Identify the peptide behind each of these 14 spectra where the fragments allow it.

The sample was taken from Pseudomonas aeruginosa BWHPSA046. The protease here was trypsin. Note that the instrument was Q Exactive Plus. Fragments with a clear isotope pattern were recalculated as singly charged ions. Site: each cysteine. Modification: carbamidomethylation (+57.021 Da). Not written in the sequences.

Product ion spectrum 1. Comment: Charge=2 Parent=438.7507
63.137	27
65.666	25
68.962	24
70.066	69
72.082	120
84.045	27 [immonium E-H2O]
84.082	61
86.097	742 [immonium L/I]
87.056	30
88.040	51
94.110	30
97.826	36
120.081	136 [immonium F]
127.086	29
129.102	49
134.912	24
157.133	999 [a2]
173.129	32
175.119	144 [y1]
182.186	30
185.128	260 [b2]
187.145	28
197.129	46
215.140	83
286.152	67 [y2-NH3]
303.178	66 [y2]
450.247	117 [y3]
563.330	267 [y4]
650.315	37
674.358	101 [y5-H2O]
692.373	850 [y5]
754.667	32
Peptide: AIELFQR, 85%
Precursor mass error: +0.4 ppm | Precursor neutral mass: 875.487 Da

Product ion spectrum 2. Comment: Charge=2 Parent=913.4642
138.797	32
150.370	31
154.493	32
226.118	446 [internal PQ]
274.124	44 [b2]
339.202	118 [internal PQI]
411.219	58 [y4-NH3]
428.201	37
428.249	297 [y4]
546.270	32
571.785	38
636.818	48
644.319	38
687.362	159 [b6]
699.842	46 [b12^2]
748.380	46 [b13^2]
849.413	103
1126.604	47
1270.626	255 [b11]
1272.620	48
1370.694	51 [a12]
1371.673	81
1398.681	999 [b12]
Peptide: LCSVARPQTQEQPQIA, 45%; LCSVARPQTQEQPQLA, 45%
Precursor neutral mass: 1824.914 Da

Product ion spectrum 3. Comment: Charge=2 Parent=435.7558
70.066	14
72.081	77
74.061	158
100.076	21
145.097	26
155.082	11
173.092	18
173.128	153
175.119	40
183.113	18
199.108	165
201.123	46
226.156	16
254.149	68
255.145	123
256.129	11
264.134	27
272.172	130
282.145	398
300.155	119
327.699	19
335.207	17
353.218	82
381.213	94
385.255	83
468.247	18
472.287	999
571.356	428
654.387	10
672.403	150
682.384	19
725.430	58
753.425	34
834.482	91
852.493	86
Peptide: no peptide assigned
Precursor neutral mass: 869.497 Da

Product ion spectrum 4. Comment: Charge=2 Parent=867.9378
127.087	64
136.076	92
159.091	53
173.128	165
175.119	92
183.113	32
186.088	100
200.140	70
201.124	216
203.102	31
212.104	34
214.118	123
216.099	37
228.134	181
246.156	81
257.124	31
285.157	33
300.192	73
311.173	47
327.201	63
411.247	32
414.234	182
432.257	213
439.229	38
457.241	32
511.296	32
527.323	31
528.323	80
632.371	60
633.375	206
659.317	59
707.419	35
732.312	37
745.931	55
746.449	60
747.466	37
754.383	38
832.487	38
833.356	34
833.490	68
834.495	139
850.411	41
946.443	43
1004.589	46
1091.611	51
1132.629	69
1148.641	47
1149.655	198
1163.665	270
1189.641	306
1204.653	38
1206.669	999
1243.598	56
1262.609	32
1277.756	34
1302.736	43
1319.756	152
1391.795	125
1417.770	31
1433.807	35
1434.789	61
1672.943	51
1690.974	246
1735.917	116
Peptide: no peptide assigned
Precursor neutral mass: 1733.861 Da

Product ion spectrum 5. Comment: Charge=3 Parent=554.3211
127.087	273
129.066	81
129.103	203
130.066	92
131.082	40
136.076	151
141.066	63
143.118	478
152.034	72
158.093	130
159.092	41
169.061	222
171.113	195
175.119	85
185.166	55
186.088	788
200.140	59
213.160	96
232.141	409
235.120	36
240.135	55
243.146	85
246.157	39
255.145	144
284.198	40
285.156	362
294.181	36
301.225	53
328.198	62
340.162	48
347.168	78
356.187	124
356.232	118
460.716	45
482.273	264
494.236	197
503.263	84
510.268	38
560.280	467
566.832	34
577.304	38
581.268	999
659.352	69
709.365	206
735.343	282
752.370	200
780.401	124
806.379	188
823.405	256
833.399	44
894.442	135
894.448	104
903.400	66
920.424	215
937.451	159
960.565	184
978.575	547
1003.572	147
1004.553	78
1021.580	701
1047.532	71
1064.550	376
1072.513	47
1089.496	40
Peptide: unknown
Precursor neutral mass: 1659.941 Da

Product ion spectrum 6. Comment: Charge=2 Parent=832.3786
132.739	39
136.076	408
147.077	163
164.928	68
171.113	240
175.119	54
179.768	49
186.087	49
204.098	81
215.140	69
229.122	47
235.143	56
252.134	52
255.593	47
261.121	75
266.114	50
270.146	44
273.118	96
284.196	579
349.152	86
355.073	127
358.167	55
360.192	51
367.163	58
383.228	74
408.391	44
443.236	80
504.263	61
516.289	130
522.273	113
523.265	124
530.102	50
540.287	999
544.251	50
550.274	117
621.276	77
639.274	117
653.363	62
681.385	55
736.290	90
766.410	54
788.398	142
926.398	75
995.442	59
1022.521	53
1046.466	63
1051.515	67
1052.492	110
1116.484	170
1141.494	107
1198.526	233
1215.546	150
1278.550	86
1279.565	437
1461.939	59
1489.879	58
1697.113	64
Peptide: no reliable match
Precursor neutral mass: 1662.743 Da

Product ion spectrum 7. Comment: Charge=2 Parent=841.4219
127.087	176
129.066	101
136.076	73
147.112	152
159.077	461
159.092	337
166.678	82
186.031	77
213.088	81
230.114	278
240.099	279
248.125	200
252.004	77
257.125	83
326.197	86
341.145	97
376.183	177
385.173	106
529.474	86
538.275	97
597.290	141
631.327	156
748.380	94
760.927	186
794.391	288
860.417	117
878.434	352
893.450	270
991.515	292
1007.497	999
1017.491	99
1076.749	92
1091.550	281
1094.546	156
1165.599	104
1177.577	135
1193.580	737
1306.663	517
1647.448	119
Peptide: no reliable match
Precursor neutral mass: 1680.829 Da

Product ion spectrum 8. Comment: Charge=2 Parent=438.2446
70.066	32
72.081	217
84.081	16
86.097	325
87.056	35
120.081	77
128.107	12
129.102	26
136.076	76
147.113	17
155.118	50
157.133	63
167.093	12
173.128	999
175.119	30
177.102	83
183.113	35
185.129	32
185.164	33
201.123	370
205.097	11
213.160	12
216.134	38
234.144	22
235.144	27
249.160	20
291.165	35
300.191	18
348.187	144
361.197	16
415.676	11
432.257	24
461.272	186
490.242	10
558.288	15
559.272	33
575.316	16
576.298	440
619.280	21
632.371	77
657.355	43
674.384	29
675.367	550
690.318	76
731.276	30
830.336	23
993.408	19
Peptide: unassigned
Precursor neutral mass: 874.475 Da

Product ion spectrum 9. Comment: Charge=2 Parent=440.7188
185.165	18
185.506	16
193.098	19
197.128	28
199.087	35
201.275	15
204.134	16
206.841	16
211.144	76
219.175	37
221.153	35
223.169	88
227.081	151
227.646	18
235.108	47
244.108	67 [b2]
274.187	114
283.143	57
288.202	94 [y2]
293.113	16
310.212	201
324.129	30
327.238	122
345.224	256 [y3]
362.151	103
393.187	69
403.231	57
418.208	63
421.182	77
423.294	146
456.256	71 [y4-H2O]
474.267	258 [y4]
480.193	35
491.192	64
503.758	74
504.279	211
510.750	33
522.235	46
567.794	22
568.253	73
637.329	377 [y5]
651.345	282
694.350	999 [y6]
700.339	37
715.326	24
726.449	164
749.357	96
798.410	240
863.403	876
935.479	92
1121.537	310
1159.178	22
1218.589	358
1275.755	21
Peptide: WGYEGLR, 95%
Precursor mass error: -1.0 ppm | Precursor neutral mass: 879.423 Da

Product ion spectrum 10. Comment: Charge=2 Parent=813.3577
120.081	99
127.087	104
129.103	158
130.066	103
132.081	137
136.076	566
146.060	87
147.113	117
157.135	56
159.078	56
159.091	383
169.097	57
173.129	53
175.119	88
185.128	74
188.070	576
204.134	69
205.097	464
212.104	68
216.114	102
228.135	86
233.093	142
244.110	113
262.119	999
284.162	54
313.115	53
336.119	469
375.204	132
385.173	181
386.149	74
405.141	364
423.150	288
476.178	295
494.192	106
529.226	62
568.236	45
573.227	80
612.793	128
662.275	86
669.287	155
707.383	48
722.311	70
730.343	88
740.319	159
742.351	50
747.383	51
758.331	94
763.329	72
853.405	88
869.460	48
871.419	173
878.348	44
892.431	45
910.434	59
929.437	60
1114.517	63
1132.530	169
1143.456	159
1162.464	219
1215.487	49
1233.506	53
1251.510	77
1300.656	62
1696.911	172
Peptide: no peptide assigned
Precursor neutral mass: 1624.701 Da

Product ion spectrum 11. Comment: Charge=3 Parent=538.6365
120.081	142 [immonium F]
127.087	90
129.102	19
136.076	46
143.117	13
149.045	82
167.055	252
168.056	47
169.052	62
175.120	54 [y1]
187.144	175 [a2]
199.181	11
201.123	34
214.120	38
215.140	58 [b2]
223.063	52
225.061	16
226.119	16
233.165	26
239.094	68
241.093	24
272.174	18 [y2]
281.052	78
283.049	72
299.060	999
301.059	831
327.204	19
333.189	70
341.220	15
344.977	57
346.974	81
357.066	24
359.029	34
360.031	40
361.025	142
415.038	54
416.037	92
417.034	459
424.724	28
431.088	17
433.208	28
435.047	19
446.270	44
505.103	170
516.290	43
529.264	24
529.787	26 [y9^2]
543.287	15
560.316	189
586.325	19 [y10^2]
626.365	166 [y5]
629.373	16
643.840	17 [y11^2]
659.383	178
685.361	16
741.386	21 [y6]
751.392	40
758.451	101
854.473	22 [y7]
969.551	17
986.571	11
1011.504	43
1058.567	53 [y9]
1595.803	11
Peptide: TLIDIGFLDPEKPR, 90%
Precursor mass error: +3.2 ppm | Source protein: tRNA (cytidine/uridine/adenosine-2'-O-)-methyltransferase TrmJ (trmJ, A0A0H2ZF87) | Taxon: Pseudomonas aeruginosa | Precursor neutral mass: 1612.888 Da

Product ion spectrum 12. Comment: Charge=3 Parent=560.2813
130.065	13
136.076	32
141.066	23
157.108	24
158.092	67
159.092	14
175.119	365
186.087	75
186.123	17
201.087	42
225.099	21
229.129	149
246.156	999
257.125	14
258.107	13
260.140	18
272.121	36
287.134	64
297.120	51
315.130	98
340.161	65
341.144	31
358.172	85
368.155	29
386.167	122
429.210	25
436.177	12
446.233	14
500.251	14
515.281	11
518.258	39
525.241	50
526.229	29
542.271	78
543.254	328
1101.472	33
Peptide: unassigned
Precursor neutral mass: 1677.822 Da

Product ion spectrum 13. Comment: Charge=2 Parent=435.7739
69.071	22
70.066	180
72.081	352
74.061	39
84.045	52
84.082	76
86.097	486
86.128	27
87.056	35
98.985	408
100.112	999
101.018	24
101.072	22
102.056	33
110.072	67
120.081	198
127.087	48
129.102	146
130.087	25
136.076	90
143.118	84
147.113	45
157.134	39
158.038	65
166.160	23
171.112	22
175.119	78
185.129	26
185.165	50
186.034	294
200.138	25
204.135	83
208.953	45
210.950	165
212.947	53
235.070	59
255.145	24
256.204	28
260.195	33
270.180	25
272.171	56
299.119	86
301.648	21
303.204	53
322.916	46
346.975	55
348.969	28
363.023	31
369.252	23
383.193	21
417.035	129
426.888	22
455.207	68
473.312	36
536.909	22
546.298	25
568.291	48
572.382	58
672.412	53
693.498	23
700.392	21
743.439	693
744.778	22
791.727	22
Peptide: not identified
Precursor neutral mass: 869.533 Da

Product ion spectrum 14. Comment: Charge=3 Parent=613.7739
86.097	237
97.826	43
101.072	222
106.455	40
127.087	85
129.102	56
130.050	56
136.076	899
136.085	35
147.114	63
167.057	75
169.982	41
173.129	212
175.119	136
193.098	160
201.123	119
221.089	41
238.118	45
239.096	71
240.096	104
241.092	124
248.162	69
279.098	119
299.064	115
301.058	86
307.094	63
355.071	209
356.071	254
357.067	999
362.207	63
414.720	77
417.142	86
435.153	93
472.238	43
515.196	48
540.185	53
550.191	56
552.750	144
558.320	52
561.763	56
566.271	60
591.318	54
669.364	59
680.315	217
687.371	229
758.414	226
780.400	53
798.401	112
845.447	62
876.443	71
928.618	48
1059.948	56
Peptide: not identified
Precursor neutral mass: 1838.300 Da